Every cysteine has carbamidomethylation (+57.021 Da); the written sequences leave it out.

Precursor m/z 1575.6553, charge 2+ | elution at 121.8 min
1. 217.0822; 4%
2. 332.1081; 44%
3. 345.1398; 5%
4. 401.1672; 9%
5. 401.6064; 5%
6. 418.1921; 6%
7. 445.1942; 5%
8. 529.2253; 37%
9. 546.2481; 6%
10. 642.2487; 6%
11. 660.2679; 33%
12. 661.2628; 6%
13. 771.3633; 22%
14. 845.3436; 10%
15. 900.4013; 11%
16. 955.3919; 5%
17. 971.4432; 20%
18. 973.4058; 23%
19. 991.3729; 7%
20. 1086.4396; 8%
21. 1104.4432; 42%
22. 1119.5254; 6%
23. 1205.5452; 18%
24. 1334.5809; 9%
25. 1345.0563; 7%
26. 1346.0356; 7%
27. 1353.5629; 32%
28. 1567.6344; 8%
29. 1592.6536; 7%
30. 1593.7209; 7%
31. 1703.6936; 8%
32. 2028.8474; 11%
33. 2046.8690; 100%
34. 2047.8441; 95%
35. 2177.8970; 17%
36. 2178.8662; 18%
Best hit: SEDLPSSEQMPNDQEEESFAEGHSEASLA
Reliability: probable
Mods: none | Formula: C128H192N34O57S | Monoisotopic mass: 3149.2891 Da | Cleavages seen: 12 of 28 | Protein: Caveolae-associated protein 2 (CAVIN2, O95810) | Residues: 315-343 | Neutral mass: 3149.296 Da
Ions assigned:
217.0822 → b2
332.1081 → b3
345.1398 → internal-SEQ
401.1672 → internal-PSSE
445.1942 → b4
529.2253 → internal-PSSEQ
660.2679 → internal-PSSEQM
771.3633 → y8
845.3436 → b8
900.4013 → y9
955.3919 → b9-H2O
971.4432 → y10
973.4058 → b9
1086.4396 → b10-H2O
1104.4432 → b10
1205.5452 → y12
1334.5809 → y13
1345.0563 → y25-NH3++
1353.5629 → y25++
1592.6536 → y15
1703.6936 → y16-NH3
2028.8474 → y19-H2O
2046.8690 → y19
2177.8970 → y20

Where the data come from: Species of origin: Homo sapiens. Conditions of this sample: material: peripheral blood mononuclear cell nuclear extract; treatment: none (nuclear proteome); extract: nuclear extract, FASP digest; method: label-free, SAX fractionation; fraction: SAX pH 3. Tandem mass spectra were obtained by HCD.